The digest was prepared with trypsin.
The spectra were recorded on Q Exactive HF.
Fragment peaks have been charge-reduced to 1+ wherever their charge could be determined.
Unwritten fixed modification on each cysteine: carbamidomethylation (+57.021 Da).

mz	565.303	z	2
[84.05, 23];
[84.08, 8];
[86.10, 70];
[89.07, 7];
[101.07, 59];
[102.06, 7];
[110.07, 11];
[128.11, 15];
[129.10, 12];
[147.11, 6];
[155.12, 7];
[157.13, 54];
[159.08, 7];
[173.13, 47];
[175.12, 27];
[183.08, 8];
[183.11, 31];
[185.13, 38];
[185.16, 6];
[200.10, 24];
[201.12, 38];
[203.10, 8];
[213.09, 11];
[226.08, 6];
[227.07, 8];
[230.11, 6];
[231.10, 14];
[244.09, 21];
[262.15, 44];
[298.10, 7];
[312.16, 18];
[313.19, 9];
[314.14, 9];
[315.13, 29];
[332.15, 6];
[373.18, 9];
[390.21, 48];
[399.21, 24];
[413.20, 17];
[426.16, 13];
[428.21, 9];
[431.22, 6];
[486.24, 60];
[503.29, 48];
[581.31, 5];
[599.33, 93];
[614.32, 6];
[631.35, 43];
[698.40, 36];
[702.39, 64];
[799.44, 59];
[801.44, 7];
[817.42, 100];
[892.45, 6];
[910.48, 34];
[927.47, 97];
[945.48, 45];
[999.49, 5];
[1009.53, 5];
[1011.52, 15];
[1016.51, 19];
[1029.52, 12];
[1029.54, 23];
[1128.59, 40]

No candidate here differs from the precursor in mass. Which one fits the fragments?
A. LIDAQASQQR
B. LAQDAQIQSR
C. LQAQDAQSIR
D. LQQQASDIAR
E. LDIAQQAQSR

B
b and y ion matches: 2 for A, 12 for B, 5 for C, 2 for D and 4 for E.

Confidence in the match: confident
What each peak is: 84.05 (imm Q-NH3), 86.10 (imm L/I), 101.07 (imm Q), 157.13 (a2+), 175.12 (y1+), 185.13 (b2+), 200.10 (int. AQ), 244.09 (int. QD), 262.15 (y2+), 313.19 (b3+), 315.13 (int. AQD), 373.18 (y3-NH3+), 390.21 (y3+), 428.21 (b4+), 503.29 (y4+), 614.32 (y5-NH3+), 631.35 (y5+), 702.39 (y6+), 817.42 (y7+), 927.47 (y8-H2O+), 945.48 (y8+), 999.49 (y9-NH3+), 1016.51 (y9+)